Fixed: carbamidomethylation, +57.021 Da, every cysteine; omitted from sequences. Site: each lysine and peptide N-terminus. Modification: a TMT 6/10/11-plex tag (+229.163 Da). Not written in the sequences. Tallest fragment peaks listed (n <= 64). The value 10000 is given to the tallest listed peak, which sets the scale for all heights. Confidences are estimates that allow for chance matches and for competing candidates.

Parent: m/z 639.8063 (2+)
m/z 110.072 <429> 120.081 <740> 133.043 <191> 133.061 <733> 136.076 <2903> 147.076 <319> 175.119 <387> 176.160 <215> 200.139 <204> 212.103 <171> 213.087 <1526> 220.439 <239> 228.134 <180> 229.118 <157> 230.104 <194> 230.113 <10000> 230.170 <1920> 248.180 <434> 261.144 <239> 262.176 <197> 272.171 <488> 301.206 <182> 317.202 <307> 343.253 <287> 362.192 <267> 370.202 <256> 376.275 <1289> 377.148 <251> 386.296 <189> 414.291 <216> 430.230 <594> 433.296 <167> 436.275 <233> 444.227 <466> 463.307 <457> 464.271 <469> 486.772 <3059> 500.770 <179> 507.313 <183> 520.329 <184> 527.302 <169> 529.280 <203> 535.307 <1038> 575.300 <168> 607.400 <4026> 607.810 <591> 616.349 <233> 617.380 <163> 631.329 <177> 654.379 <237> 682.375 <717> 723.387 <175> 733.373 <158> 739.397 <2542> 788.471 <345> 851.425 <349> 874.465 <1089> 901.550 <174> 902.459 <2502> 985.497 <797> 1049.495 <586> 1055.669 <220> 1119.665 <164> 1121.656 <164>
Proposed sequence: SFAFGYM(+15.99)PN
Posterior probability: 99%
PTMs: oxidation on M7
Molecular formula: C57[13C]4H84N11[15N]O16S
Calculated monoisotopic mass: 1277.5954 Da
Precursor mass error: +2.1 ppm
Backbone bonds with an ion: 8 of 8
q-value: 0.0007
Peptide ends: one end was not made by the enzyme
Order not shown by the fragments: none
Peak assignments: 230.11 [y2] | 136.08 [imm(Y)] | 739.40 [b5] | 902.46 [b6] | 230.17 [cleaved tag] | 213.09 [y2-17] | 874.47 [a6] | 535.31 [b3] | 985.50 [b7-64] | 120.08 [imm(F)] | 133.06 [y1] | 682.38 [b4] | 1049.50 [b7] | 464.27 [b2] | 317.20 [b1] | 377.15 [y3] | 654.38 [a4] | 436.28 [a2] | 507.31 [a3] | 212.10 [y2-18]

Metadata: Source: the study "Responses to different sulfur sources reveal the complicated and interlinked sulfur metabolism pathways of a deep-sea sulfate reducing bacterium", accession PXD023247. Species of origin: Oceanidesulfovibrio marinus. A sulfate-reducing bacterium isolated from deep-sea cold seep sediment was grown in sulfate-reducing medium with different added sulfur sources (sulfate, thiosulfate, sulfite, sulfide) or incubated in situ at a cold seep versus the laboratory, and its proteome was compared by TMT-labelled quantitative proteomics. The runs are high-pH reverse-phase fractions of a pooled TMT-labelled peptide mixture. The protease used was trypsin. Acquisition details: instrument Q Exactive Plus, fragmentation HCD.